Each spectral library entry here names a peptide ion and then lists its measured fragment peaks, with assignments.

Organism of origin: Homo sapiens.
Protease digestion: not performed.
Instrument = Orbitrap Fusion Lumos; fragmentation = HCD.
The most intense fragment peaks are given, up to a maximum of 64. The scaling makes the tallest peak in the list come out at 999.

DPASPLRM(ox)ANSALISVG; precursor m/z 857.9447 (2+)
120.08 32
129.10 56
133.09 31
136.08 38
159.11 71 int. SV-CO
169.10 28 int. PA
175.11 48 y2
178.25 999
178.26 271
178.27 41
185.09 26 a2
187.11 103 int. SV
190.05 69
201.12 35 int. IS
213.09 46 b2
227.17 30 int. LI
256.13 34 a3
262.14 26 y3
282.18 29
284.12 98 b3
296.20 60
304.15 34
353.14 34 b4-H2O
371.16 122 b4
477.74 32
535.26 84 b10++
547.77 29
556.77 26
569.77 133 b11-H2O++
578.77 171 b11++
591.29 26
591.79 40
596.28 36
596.78 53
600.30 46
605.29 223 b12-H2O++
614.29 334 b12++
656.84 37
662.32 46 b13-NH3++
662.82 58 b13-NH3++ 13C
670.83 129 b13++
671.33 170 b13++ 13C
699.36 37 int. PLRM(ox)AN
761.89 30 b15-H2O++
762.38 43 b15-NH3++
954.48 26
955.47 33 b9
970.52 35
1069.50 33 b10
1112.55 38
1152.61 50
1156.54 41 b11
1210.54 24 b12-NH3
1225.63 37
1227.58 235 b12
1239.65 25
1276.66 56 b13-CH4SO
1312.67 27 a13
1340.66 208 b13
1341.66 225 b13 13C
1344.73 26 y13
1453.74 61 b14
1454.75 65 b14 13C
1522.76 27 b15-H2O
Reliability: high, 99%

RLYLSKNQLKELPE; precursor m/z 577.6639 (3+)
120.08 135
129.10 332
136.08 176 imm. Y
144.10 999
173.13 50
178.25 270
178.26 583
184.07 145
215.14 45
227.10 44 y2-H2O
239.09 71
243.11 36
245.11 861 y2
299.06 36
355.07 220
410.27 185
412.25 36
429.75 44 b7-NH3++
456.73 35
456.98 53
476.82 36
490.95 36
519.32 114
521.47 50
526.87 50
528.65 40
528.98 58
529.19 44
530.27 39
546.34 74 b4
550.31 43 b9-NH3++
558.83 42 b9++
560.34 43
562.66 47
571.66 40 p-H2O+++
571.99 71 p-NH3+++
591.15 44
595.84 43
605.80 35
606.34 35
610.84 35
615.33 38 y5
616.35 36 b5-NH3
622.88 80 b10++
633.37 105 b5
658.34 35
671.39 42
671.65 44
671.90 45
678.39 130 b11-H2O++
687.40 149 b11++
690.38 57
700.58 41
707.37 61
726.42 56
727.42 43
728.42 66 y6
729.95 103
730.44 122
734.94 62 b12-H2O++
735.43 108 b12-NH3++
735.93 117 b12-NH3++ 13C
743.94 581 b12++
761.47 138 b6
Reliability: high, 99%

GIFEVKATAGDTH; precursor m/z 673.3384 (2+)
120.08 64 imm. F
127.09 53
129.10 152
136.08 81
143.12 46 a2
155.08 37
156.08 73 y1
156.10 25
159.09 26
171.11 14 b2
178.26 999
226.12 13
257.12 58 y2
277.12 41
283.14 25
318.18 32 b3
323.16 70
419.23 14 a4
447.22 45 b4
452.24 15
470.25 50
488.23 21
488.26 128
506.24 37 y10-NH3++
506.27 290
546.29 13 b5
588.29 53 y11++
601.26 35 y6
619.30 47
631.19 24
637.31 150
643.07 21
643.35 15
650.19 14
655.33 301
656.78 14
669.37 13
670.38 26
675.59 24
682.74 14
683.38 14
690.05 27
691.65 23
704.00 14
720.94 24
725.40 13
729.50 28
738.41 13
740.40 14
760.42 23
781.15 15
795.86 14
796.42 26
800.39 93 y8
819.89 26
868.41 137
899.45 41 y9
923.43 14
923.93 30
984.51 37
1028.50 30 y10
1083.58 27
1089.55 32 b11
1175.57 29 y11
Reliability: high, 99%

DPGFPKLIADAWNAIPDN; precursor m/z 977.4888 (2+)
120.08 15 imm. F
129.10 15
159.09 59 imm. W
178.25 603
178.26 999
185.09 33 a2
190.05 59
213.09 113 b2
248.09 51 y2
270.11 31 b3
327.13 12 y3-H2O
328.11 28 y3-NH3
345.14 363 y3
372.16 13 int. AWN
392.29 33
410.31 17
417.18 10 b4
426.30 31
428.31 64
430.14 12
444.31 27
446.33 185
462.32 44
464.34 39
466.35 37
513.37 34
593.36 14
595.38 42
613.39 136
614.26 12
635.37 105
641.37 18
651.36 16
653.38 73
664.25 10
667.30 18
685.31 17
691.36 35
709.42 19
713.36 17 b13++
748.88 34 b14++
755.41 17 b7
868.49 15 b8
894.50 11
895.50 28
939.53 15 b9
952.09 13
959.30 13
1010.56 13
1034.00 16
1080.58 41
1124.22 11
1125.59 56 b11
1162.65 11
1193.67 61
1230.76 10
1296.67 13
1311.69 11
1323.68 12
1494.81 31
1496.75 37 b14
1497.73 15
1609.83 77 b15
Reliability: high, 99%

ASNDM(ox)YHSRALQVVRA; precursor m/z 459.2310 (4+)
120.08 295
129.10 999
131.08 186 a2
136.08 343 imm. Y
157.13 495
159.08 144 b2
178.26 766
185.13 108
216.12 329
226.67 225
253.17 128
292.16 134
395.59 97
398.23 294
398.48 218
426.52 145
426.77 103
430.77 90
454.51 101
455.01 104
455.26 92
473.77 89
479.28 147
480.33 321
482.93 94 y12+++
496.63 95
498.28 364
500.31 305 y9++
506.97 121
512.64 139
521.27 140 y13+++
521.60 154 y13+++ 13C
530.63 442
532.28 108
537.95 92
538.28 110
539.29 84
539.99 107
544.97 93
545.31 115
550.65 432
553.61 91
559.28 193 y14+++
559.98 94
561.29 137
566.96 142
568.83 380 y10++
572.35 130 y5
582.62 163
586.86 83
588.29 222 y15+++
627.40 85
650.37 350 y11++
671.38 123
679.89 384
691.89 144 y12-CH4SO++
723.89 111 y12++
724.39 147 y12++ 13C
743.94 95
744.44 105
746.92 171
749.40 166 y13-CH4SO++
781.40 176 y13++
843.90 105
Reliability: high, 99%